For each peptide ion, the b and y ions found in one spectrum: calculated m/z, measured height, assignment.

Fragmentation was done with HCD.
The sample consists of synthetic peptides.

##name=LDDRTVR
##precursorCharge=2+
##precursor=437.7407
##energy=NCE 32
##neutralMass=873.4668
| 质荷比 | 相对强度 (%) | 归属 |
| --- | --- | --- |
| 700.362 | 2 | b6 |
| 601.294 | 2 | b5 |
| 381.199 | 3 | y6^2+ |
| 375.235 | 3 | y3 |
| 323.685 | 100 | y5^2+ |
| 266.172 | 33 | y4^2+ |
| 175.119 | 19 | y1 |

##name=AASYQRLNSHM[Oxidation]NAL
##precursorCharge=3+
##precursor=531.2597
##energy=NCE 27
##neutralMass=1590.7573
| 质荷比 | 相对强度 (%) | 归属 |
| --- | --- | --- |
| 1128.554 | 1 | b10 |
| 1071.536 | 1 | y9 |
| 991.496 | 1 | b9 |
| 915.435 | 1 | y8 |
| 904.464 | 1 | b8 |
| 802.351 | 1 | y7 |
| 760.867 | 17 | y13^2+ |
| 730.839 | 13 | b13^2+ |
| 725.349 | 100 | y12^2+ |
| 695.320 | 16 | b12^2+ |
| 688.308 | 2 | y6 |
| 681.833 | 16 | y11^2+ |
| 677.337 | 1 | b6 |
| 638.299 | 2 | b11^2+ |
| 601.276 | 2 | y5 |
| 600.301 | 11 | y10^2+ |
| 564.781 | 1 | b10^2+ |
| 536.272 | 3 | y9^2+ |
| 464.217 | 4 | y4 |
| 458.221 | 5 | y8^2+ |
| 393.177 | 1 | b4 |
| 339.172 | 1 | b6^2+ |
| 317.182 | 1 | y3 |
| 230.114 | 5 | b3 |
| 203.139 | 2 | y2 |
| 143.081 | 34 | b2 |
| 132.102 | 9 | y1 |

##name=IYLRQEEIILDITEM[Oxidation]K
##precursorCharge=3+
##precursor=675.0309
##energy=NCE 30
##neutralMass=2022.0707
| 质荷比 | 相对强度 (%) | 归属 |
| --- | --- | --- |
| 1386.763 | 5 | b11 |
| 1271.736 | 1 | b10 |
| 1158.652 | 36 | b9 |
| 1091.602 | 4 | y9 |
| 1045.568 | 100 | b8 |
| 978.518 | 22 | y8 |
| 955.501 | 8 | y15^2+ |
| 932.484 | 86 | b7 |
| 873.969 | 11 | y14^2+ |
| 865.434 | 66 | y7 |
| 817.427 | 2 | y13^2+ |
| 803.441 | 8 | b6 |
| 752.349 | 67 | y6 |
| 693.885 | 1 | b11^2+ |
| 674.398 | 1 | b5 |
| 637.323 | 26 | y5 |
| 636.372 | 1 | b10^2+ |
| 579.830 | 5 | b9^2+ |
| 524.238 | 29 | y4 |
| 523.287 | 25 | b8^2+ |
| 489.762 | 1 | y8^2+ |
| 466.745 | 32 | b7^2+ |
| 433.220 | 6 | y7^2+ |
| 423.191 | 8 | y3 |
| 402.224 | 1 | b6^2+ |
| 390.239 | 1 | b3 |
| 319.165 | 1 | y5^2+ |
| 294.148 | 17 | y2 |
| 277.155 | 10 | b2 |
| 147.113 | 4 | y1 |

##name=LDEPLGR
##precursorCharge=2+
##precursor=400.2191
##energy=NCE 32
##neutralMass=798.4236
| 质荷比 | 相对强度 (%) | 归属 |
| --- | --- | --- |
| 686.347 | 43 | y6 |
| 625.319 | 1 | b6 |
| 571.320 | 43 | y5 |
| 455.214 | 1 | b4 |
| 442.277 | 100 | y4 |
| 358.161 | 2 | b3 |
| 345.224 | 12 | y3 |
| 232.140 | 20 | y2 |
| 229.118 | 39 | b2 |
| 221.642 | 10 | y4^2+ |
| 175.119 | 9 | y1 |

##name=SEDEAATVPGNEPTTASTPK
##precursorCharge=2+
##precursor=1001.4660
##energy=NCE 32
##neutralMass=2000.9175
| 质荷比 | 相对强度 (%) | 归属 |
| --- | --- | --- |
| 1541.781 | 1 | y16 |
| 1470.743 | 4 | y15 |
| 1399.706 | 7 | y14 |
| 1298.659 | 8 | y13 |
| 1199.590 | 100 | y12 |
| 1102.537 | 4 | y11 |
| 1045.516 | 2 | y10 |
| 931.473 | 3 | y9 |
| 802.430 | 20 | y8 |
| 704.273 | 4 | b7 |
| 604.330 | 3 | y6 |
| 603.226 | 4 | b6 |
| 600.299 | 4 | y12^2+ |
| 532.189 | 8 | b5 |
| 523.262 | 3 | y10^2+ |
| 503.282 | 2 | y5 |
| 461.151 | 8 | b4 |
| 432.245 | 2 | y4 |
| 345.213 | 2 | y3 |
| 332.109 | 11 | b3 |
| 244.166 | 6 | y2 |
| 217.082 | 5 | b2 |
| 147.113 | 1 | y1 |

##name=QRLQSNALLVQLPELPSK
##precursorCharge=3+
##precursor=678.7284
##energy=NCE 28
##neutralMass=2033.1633
| 质荷比 | 相对强度 (%) | 归属 |
| --- | --- | --- |
| 1251.717 | 2 | b11 |
| 1123.672 | 30 | y10 |
| 1123.658 | 30 | b10 |
| 1024.590 | 40 | b9 |
| 1010.588 | 30 | y9 |
| 911.520 | 77 | y8 |
| 911.506 | 77 | b8 |
| 798.422 | 34 | b7 |
| 783.461 | 33 | y7 |
| 727.385 | 2 | b6 |
| 682.904 | 7 | b12^2+ |
| 670.377 | 100 | y6 |
| 626.362 | 8 | b11^2+ |
| 562.340 | 11 | y10^2+ |
| 562.333 | 11 | b10^2+ |
| 526.310 | 2 | b4 |
| 512.799 | 31 | b9^2+ |
| 505.798 | 5 | y9^2+ |
| 456.263 | 34 | y8^2+ |
| 456.257 | 34 | b8^2+ |
| 444.282 | 9 | y4 |
| 399.714 | 31 | b7^2+ |
| 364.196 | 2 | b6^2+ |
| 335.692 | 10 | y6^2+ |
| 331.198 | 39 | y3 |
| 234.145 | 3 | y2 |
| 147.113 | 3 | y1 |

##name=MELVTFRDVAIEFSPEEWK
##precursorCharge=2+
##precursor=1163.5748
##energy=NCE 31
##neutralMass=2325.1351
| 质荷比 | 相对强度 (%) | 归属 |
| --- | --- | --- |
| 1993.958 | 42 | b17 |
| 1864.915 | 15 | b16 |
| 1638.820 | 74 | b14 |
| 1551.788 | 20 | b13 |
| 1404.719 | 48 | b12 |
| 1275.677 | 46 | b11 |
| 1235.594 | 12 | y10 |
| 1162.593 | 35 | b10 |
| 1091.555 | 19 | b9 |
| 1090.522 | 14 | b18^2+ |
| 1051.473 | 37 | y8 |
| 1033.533 | 35 | y17^2+ |
| 922.430 | 28 | y7 |
| 775.362 | 33 | y6 |
| 702.863 | 13 | b12^2+ |
| 688.330 | 100 | y5 |
| 462.235 | 26 | y3 |
| 374.174 | 20 | b3 |
| 333.192 | 87 | y2 |
| 261.090 | 25 | b2 |
| 147.113 | 27 | y1 |

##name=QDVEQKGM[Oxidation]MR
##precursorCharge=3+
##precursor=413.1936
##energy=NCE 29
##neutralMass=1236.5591
| 质荷比 | 相对强度 (%) | 归属 |
| --- | --- | --- |
| 895.412 | 3 | y7 |
| 766.370 | 9 | y6 |
| 638.311 | 29 | y5 |
| 555.258 | 12 | y9^2+ |
| 510.216 | 100 | y4 |
| 497.744 | 22 | y8^2+ |
| 453.195 | 15 | y3 |
| 448.210 | 29 | y7^2+ |
| 383.689 | 13 | y6^2+ |
| 319.659 | 23 | y5^2+ |
| 255.612 | 3 | y4^2+ |
| 244.093 | 11 | b2 |
| 175.119 | 20 | y1 |

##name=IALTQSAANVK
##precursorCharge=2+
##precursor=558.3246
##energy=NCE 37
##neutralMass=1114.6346
| 质荷比 | 相对强度 (%) | 归属 |
| --- | --- | --- |
| 1002.558 | 9 | y10 |
| 931.521 | 13 | y9 |
| 870.468 | 1 | b9 |
| 818.437 | 34 | y8 |
| 717.389 | 18 | y7 |
| 589.330 | 46 | y6 |
| 502.298 | 19 | y5 |
| 431.261 | 24 | y4 |
| 409.722 | 2 | y8^2+ |
| 399.260 | 3 | b4 |
| 360.224 | 23 | y3 |
| 359.198 | 1 | y7^2+ |
| 298.213 | 8 | b3 |
| 295.169 | 1 | y6^2+ |
| 251.653 | 1 | y5^2+ |
| 246.181 | 11 | y2 |
| 185.128 | 100 | b2 |
| 147.113 | 12 | y1 |